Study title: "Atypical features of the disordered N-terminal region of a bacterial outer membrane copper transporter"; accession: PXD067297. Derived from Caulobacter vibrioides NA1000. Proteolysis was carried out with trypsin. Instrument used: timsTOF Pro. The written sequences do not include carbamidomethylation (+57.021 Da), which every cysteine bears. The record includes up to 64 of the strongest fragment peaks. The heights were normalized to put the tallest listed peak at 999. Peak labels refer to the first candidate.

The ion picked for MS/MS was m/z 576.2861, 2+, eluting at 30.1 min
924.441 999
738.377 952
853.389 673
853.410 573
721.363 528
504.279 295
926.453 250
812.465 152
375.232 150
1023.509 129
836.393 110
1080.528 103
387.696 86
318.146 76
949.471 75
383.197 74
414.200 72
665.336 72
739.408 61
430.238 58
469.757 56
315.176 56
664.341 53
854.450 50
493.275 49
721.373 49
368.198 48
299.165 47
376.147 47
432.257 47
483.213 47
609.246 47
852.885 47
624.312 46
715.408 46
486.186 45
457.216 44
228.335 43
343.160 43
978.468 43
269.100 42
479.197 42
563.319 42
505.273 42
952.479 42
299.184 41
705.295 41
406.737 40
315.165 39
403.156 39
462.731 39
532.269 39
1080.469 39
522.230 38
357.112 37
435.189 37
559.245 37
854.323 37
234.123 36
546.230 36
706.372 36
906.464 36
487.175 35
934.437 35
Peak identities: {"b4": 299.165, "GVAD internal": 343.160, "y3": 375.232, "b5": 414.200, "y8 2+": 462.731, "y4": 504.279, "b6-H2O": 559.245, "y6-NH3": 721.363, "y6": 738.377, "y7-NH3": 836.393, "y7": 853.410, "y8": 924.441, "y9": 1023.509, "y10": 1080.528}
Best candidate: AGVADYAESLR
Assignment confidence: 99%
PTMs: none
Elemental formula: C49H78N14O18
Precursor error: -3.6 ppm
Cleavages seen: 7 of 10
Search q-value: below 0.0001
From protein: IclR family HTH transcriptional regulator (CCNA_01888, A0A0H3C8F4)
Protein positions: 240-250
Species: Caulobacter vibrioides
Observed mass: 1150.558 Da
Order not fixed by the main ion series: Y6-A7, S9-R11